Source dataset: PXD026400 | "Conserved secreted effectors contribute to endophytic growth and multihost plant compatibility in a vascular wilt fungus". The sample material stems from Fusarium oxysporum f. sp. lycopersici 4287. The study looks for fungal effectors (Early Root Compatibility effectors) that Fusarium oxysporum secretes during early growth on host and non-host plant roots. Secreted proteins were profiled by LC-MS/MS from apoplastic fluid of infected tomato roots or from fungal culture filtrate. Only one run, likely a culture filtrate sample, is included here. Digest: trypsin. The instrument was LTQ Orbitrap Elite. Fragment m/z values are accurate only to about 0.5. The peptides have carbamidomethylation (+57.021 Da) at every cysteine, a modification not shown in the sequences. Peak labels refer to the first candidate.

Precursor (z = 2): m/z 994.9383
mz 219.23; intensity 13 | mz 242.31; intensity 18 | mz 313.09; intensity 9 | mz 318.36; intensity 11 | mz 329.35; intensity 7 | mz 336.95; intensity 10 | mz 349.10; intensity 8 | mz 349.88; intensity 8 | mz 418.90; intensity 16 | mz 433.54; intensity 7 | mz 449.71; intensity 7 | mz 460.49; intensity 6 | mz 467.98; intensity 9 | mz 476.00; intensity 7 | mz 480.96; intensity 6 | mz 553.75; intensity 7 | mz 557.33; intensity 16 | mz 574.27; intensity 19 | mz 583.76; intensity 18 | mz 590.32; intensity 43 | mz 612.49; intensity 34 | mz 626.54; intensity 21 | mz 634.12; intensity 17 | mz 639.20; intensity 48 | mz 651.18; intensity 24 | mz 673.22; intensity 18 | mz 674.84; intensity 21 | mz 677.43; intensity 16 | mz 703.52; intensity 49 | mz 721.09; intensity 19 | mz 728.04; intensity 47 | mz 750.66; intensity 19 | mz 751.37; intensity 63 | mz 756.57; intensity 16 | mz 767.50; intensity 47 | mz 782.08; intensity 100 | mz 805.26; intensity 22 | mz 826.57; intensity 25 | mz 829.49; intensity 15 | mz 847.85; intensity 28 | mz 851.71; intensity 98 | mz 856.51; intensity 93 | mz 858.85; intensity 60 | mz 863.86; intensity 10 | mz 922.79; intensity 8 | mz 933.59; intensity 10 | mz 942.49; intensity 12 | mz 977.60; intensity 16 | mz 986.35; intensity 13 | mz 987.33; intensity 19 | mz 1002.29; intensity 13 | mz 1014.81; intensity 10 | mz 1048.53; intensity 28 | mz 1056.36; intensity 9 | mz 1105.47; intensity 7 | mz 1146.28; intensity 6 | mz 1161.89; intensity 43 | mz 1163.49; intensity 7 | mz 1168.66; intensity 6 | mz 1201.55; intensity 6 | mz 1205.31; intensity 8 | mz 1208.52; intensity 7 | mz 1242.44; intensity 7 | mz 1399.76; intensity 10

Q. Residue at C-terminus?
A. R = arginine.

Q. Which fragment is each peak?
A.
m/z 219.23: b2
m/z 349.10: y3
m/z 460.49: b4
m/z 557.33: b5-NH3
m/z 574.27: b5
m/z 590.32: y6
m/z 677.43: y7
m/z 805.26: y8
m/z 829.49: y15++
m/z 933.59: y9
m/z 1048.53: y10
m/z 1056.36: b9
m/z 1168.66: y11-NH3
m/z 1399.76: b12

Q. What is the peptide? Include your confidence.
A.
#1 FAIQNDDHDQQSPGSSSR (prob. 99%)

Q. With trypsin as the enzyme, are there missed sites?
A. Zero.